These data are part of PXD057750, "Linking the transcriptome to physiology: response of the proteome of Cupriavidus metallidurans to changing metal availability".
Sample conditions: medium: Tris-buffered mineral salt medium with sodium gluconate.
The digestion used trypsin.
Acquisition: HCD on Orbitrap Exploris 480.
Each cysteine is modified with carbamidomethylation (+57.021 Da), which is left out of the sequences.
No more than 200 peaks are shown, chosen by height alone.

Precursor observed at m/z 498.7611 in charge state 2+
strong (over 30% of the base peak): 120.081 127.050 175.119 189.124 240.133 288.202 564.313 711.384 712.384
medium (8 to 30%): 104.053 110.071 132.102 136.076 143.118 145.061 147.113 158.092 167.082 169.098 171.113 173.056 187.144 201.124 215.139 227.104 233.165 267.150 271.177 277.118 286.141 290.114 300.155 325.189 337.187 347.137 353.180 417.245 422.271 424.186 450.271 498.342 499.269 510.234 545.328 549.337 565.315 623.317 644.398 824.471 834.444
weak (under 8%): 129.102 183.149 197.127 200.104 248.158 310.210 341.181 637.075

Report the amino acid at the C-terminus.
R = arginine.

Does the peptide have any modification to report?
None to report.

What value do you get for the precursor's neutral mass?
995.508 Da, from (m/z − 1.00728) × 2.

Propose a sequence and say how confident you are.
GDLFFELR (0.99)

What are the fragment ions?
y4 564.313
y5 711.384
imm F 120.081
y2 288.202
y5 13C 712.384
y1 175.119
y4 13C 565.315
y3 417.245
b3 286.141
b2 173.056
a2 145.061
y1-NH3 158.092
y2-NH3 271.177
int FE 277.118
y6 824.471
int FFE 424.186

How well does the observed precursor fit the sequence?
A theoretical m/z of 498.7611 puts the error at 0.0 ppm.

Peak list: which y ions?
y1, y2, y3, y4, y5 and y6.

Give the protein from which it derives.
Dihydrodipicolinate synthetase (Rmet_5097, Q1LD20), residues 147 to 154.

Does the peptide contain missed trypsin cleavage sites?
No missed cleavages.